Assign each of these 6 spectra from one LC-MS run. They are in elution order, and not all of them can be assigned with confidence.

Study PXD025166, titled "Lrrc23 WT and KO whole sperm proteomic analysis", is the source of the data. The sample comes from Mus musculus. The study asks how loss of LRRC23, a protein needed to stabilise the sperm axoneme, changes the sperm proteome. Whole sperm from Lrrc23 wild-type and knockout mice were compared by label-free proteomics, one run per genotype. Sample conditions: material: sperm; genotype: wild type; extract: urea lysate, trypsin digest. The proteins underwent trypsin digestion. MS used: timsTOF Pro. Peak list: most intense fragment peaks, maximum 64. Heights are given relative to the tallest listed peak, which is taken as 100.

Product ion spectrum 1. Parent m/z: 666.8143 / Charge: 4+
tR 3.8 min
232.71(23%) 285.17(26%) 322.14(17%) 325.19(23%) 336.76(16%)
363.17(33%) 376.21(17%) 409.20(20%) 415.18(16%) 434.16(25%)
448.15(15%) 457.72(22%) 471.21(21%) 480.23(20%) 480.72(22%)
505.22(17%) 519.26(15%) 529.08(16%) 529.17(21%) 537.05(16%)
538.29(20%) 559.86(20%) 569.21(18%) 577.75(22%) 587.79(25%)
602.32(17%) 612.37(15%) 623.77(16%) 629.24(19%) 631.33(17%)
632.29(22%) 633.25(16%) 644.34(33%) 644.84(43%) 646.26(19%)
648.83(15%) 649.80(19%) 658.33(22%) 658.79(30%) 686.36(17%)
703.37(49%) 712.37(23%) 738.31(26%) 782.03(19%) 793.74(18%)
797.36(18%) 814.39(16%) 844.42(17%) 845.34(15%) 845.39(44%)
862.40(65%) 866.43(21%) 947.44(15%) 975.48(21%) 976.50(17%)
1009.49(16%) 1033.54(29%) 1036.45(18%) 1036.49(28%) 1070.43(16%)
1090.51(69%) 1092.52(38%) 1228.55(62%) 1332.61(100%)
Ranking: {"IAC[+57.0215]AAVDC[+57.0215]VKDKN[+0.9840]QDLC[+57.0215]QQEAVK": 0.45, "IAC[+57.0215]AAVDC[+57.0215]VKDKNQ[+0.9840]DLC[+57.0215]QQEAVK": 0.10, "none of these": 0.45}
Observed mass: 2663.228 Da
Ions assigned under the best match: 658.79 y11-NH3++ | 845.39 b15++ | 862.40 y7 | 975.48 y8 | 1090.51 y9

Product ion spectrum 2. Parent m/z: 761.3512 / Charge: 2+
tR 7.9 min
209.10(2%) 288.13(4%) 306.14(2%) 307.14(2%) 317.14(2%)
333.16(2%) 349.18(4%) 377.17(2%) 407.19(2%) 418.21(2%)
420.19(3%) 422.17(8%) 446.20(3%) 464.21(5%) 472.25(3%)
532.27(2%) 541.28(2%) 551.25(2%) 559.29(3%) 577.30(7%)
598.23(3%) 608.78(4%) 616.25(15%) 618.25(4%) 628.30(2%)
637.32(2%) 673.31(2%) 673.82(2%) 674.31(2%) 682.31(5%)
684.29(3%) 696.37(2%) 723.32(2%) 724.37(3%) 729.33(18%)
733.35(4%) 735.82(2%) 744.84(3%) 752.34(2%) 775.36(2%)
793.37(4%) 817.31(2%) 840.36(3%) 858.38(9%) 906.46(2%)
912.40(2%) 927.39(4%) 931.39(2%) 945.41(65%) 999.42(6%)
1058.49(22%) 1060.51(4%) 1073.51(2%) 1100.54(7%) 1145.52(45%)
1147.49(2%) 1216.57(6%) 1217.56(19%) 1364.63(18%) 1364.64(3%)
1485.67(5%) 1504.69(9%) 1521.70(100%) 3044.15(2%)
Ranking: {"GTFASLSELH[+57.0215]C[+57.0215]DK": 0.90}
Share of listed intensity explained: 73%
Bonds covered: 9 of 12
Observed mass: 1520.688 Da
Ions assigned: 288.13 b3-H2O | 306.14 b3 | 377.17 b4 | 422.17 y3 | 446.20 b5-H2O | 464.21 b5 | 559.29 b6-H2O | 577.30 b6 | 598.23 y4-H2O | 608.78 y10++ | 616.25 y4 | 673.31 y11-H2O++ | 673.82 y11-NH3++ | 674.31 y11-NH3++ iso1 | 682.31 y11++ | 729.33 y5 | 752.34 precursor-H2O++ | 775.36 b8-H2O | 793.37 b8 | 840.36 y6-H2O | 858.38 y6 | 906.46 b9 | 927.39 y7-H2O | 945.41 y7 | 1058.49 y8 | 1100.54 b10 | 1145.52 y9 | 1216.57 y10 | 1521.70 precursor

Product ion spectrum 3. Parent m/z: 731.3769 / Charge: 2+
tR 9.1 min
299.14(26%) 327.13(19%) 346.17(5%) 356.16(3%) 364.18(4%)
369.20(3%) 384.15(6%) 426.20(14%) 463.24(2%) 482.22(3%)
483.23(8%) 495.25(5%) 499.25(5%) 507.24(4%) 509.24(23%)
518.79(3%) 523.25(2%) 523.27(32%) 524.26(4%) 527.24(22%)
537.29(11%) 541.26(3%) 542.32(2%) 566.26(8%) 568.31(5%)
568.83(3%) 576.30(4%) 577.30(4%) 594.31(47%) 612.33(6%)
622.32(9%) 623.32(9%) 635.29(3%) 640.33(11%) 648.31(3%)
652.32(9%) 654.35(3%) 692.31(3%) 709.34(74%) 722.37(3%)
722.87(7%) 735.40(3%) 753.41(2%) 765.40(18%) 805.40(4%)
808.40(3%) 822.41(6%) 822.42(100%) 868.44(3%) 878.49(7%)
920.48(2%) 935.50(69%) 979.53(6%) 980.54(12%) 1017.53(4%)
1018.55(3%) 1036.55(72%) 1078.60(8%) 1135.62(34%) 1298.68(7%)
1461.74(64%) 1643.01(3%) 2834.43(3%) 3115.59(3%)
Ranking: {"YYVTIIDAPGH[+57.0215]R": 0.70, "none of these": 0.30}
Observed mass: 1460.739 Da
Ions assigned: 299.14 a2 | 327.13 b2 | 346.17 internal YVT-H2O | 364.18 internal YVT | 369.20 y2 | 426.20 b3 | 499.25 a4 | 509.24 b4-H2O | 523.27 y4 | 527.24 b4 | 568.31 y10++ | 594.31 y5 | 612.33 a5 | 622.32 b5-H2O | 640.33 b5 | 692.31 y6-NH3 | 709.34 y6 | 722.37 precursor-H2O++ | 722.87 precursor-NH3++ | 735.40 b6-H2O | 753.41 b6 | 805.40 y7-NH3 | 822.42 y7 | 868.44 b7 | 935.50 y8 | 1018.55 y9-H2O | 1135.62 y10 | 1298.68 y11 | 1461.74 precursor

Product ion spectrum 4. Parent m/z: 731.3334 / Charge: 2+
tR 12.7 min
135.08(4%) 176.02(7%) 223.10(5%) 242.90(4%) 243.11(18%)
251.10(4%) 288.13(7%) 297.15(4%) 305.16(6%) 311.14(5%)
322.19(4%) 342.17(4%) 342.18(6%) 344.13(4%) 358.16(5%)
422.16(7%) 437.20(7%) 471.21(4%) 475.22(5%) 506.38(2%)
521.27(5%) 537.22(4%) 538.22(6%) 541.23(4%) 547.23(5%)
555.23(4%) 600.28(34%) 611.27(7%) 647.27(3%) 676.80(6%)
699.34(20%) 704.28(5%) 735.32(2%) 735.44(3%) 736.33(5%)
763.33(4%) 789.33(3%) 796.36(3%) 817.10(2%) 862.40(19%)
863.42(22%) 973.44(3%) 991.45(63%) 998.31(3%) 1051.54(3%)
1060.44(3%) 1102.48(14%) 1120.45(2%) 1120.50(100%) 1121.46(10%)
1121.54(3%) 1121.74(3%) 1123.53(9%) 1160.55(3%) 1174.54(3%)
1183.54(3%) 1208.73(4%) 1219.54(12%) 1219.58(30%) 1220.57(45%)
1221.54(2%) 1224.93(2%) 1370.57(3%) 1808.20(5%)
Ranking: {"[+57.0215]-NAVEEYVYDFR": 0.70, "none of these": 0.30}
Observed mass: 1460.652 Da
Ions assigned: 243.11 b2 | 305.16 y2-NH3 | 322.19 y2 | 342.18 b3 | 358.16 internal VEE | 422.16 internal EEY | 471.21 b4 | 541.23 internal YVYD | 600.28 y4 | 699.34 y5 | 763.33 b6 | 862.40 b7 | 973.44 y7-H2O | 991.45 y7 | 1102.48 y8-H2O | 1120.50 y8 | 1219.58 y9

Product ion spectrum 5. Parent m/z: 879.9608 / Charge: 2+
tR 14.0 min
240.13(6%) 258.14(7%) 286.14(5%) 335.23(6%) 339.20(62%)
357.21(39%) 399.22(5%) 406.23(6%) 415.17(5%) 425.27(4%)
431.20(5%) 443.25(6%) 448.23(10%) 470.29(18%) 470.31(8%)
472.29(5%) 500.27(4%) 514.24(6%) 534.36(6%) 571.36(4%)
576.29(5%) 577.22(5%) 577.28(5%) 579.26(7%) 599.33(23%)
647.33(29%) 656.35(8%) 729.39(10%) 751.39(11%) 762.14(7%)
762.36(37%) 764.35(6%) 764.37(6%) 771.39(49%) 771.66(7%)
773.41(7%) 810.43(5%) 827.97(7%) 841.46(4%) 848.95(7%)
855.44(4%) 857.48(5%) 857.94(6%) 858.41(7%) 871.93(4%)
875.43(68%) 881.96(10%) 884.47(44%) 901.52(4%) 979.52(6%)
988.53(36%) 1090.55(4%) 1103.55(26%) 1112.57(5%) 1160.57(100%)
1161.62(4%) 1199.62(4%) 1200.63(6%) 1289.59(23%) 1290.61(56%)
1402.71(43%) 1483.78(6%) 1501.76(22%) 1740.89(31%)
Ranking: {"[+57.0215]-VTVLEGDILDAQC[+57.0215]LR": 0.75, "none of these": 0.25}
Observed mass: 1757.907 Da
Ions assigned: 240.13 b2-H2O | 258.14 b2 | 339.20 b3-H2O | 357.21 b3 | 399.22 internal VLEG | 431.20 y3-NH3 | 448.23 y3 | 470.29 b4 | 576.29 y4 | 599.33 b5 | 647.33 y5 | 656.35 b6 | 751.39 y13++ | 762.36 y6 | 771.39 b7 | 858.41 y7-NH3 | 875.43 y7 | 884.47 b8 | 988.53 y8 | 1103.55 y9 | 1112.57 b10 | 1160.57 y10 | 1289.59 y11 | 1402.71 y12 | 1483.78 y13-H2O | 1501.76 y13

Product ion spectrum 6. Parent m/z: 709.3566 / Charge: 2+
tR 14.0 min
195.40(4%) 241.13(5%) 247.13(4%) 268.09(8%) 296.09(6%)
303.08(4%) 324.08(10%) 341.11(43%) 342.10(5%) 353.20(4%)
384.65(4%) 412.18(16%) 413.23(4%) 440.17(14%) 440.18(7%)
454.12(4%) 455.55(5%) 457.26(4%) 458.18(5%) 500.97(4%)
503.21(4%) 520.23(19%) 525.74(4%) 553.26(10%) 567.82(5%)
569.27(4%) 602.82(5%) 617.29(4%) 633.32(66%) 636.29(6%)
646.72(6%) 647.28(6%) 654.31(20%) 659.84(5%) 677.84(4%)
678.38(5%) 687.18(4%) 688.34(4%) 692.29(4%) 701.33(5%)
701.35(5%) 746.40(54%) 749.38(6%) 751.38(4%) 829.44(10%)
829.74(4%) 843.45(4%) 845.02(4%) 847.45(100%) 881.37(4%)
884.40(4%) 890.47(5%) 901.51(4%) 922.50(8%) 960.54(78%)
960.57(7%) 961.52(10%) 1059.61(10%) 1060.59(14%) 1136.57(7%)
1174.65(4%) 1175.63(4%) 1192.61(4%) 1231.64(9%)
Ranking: {"E[+57.0215]GDVLTLLESER": 0.50, "EGD[+57.0215]VLTLLESER": 0.25, "[+57.0215]-EGDVLTLLESER": 0.10, "none of these": 0.15}
The peaks do not settle the modification site.
Observed mass: 1416.699 Da
Ions assigned under the best match: 341.11 b3-H2O | 440.18 b4-H2O | 457.26 internal TLLE | 458.18 b4 | 503.21 y4-NH3 | 520.23 y4 | 553.26 b5-H2O | 633.32 y5 | 654.31 b6-H2O | 746.40 y6 | 829.44 y7-H2O | 847.45 y7 | 960.54 y8 | 1059.61 y9 | 1174.65 y10 | 1231.64 y11